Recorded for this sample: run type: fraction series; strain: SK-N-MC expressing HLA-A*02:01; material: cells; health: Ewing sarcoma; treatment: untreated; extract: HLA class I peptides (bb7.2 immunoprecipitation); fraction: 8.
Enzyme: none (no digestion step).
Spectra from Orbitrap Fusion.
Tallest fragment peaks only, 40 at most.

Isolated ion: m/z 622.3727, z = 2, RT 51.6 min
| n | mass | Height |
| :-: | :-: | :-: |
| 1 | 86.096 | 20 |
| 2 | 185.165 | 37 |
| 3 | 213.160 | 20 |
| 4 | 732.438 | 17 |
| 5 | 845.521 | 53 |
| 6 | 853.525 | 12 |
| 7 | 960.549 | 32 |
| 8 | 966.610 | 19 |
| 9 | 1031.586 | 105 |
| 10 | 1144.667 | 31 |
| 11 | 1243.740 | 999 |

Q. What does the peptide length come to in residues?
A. The peptide is 12 residues long.

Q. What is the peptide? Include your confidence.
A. VLADLGRKITSA (99%)

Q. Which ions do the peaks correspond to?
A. 86.096 immonium L/I, 185.165 a2, 213.160 b2, 732.438 y7, 845.521 y8, 853.525 b8, 960.549 y9, 966.610 b9, 1031.586 y10, 1144.667 y11, 1243.740 p

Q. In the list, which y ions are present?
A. y7, y8, y9, y10 and y11.

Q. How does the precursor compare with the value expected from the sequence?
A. Referenced to the computed m/z of 622.3721, the error is +1.0 ppm.

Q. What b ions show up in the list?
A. b2, b8 and b9.